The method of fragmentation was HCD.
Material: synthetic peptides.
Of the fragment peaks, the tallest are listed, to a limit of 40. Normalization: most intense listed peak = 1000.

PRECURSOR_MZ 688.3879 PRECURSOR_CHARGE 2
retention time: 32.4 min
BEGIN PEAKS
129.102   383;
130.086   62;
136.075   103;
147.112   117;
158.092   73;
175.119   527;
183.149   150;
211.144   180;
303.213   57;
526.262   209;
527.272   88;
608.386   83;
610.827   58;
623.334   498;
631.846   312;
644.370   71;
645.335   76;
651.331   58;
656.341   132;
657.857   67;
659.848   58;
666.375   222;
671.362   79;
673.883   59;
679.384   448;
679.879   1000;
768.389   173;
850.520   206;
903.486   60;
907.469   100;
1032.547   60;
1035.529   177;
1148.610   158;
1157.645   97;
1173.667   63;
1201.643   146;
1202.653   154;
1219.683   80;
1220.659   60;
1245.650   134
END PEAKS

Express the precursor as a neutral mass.
1374.761 Da, i.e. (m/z − 1.00728) × 2.

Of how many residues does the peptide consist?
Residue count: 11.

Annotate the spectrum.
136.075 (immonium Y), 158.092 (y1-NH3), 175.119 (y1), 183.149 (a2), 211.144 (b2), 526.262 (y4), 608.386 (b5), 623.334 (y10-NH3++), 631.846 (y10++), 679.384 (parent-H2O++), 679.879 (parent-NH3++), 768.389 (y6), 850.520 (b7), 907.469 (y7-NH3), 1035.529 (y8-NH3), 1148.610 (y9-NH3), 1245.650 (y10-NH3)

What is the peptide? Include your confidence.
1) IPIQRLESYTR 99%

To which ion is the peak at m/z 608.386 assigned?
The signal at m/z 608.386 is annotated b5: the first 5 residues (IPIQR), charge 1+.

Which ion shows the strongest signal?
The ion parent-NH3++ gives the peak at m/z 679.879; it corresponds to the whole peptide after loss of ammonia.

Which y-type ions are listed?
y1, y4, y6 and y10.

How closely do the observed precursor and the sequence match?
The calculated value is m/z 688.3883, and the resulting error is -0.5 ppm.